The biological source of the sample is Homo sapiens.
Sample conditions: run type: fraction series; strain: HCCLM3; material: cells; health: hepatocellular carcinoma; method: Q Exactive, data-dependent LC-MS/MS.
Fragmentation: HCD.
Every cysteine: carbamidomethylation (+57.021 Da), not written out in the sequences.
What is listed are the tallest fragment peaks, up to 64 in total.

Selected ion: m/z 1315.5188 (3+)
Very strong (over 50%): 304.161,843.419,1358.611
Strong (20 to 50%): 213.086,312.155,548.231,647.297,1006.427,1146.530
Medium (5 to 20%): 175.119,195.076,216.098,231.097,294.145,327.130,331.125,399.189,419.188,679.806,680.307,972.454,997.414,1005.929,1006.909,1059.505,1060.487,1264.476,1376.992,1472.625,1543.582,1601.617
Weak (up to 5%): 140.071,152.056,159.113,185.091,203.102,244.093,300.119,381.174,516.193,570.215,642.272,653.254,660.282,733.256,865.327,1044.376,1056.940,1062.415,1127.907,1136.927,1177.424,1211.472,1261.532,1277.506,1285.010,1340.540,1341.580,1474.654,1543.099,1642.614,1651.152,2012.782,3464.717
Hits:
* (+42.01)-EETVSQDCNQDMEEMMSEQENPDSSEPVVEDER [probable, 90%]
Intensity explained: 61%
Taxon: Homo sapiens
Precursor neutral mass: 3943.535 Da
Order taken from the database: E1-N21, P22-D23, P27-V28
What each peak is: 175.119 is y1; 185.091 is internal-PD-CO; 203.102 is internal-ET-CO; 213.086 is internal-PD; 216.098 is internal-SQ; 231.097 is internal-ET; 244.093 is internal-QD; 300.119 is internal-PDS; 304.161 is y2; 327.130 is internal-NPD; 331.125 is internal-SQD; 419.188 is y3; 516.193 is internal-PDSSE; 548.231 is y4; 647.297 is y5; 679.806 is y12++; 680.307 is y12++ isotope; 843.419 is y7; 972.454 is y8; 1146.530 is y10; 1341.580 is y12-NH3; 1358.611 is y12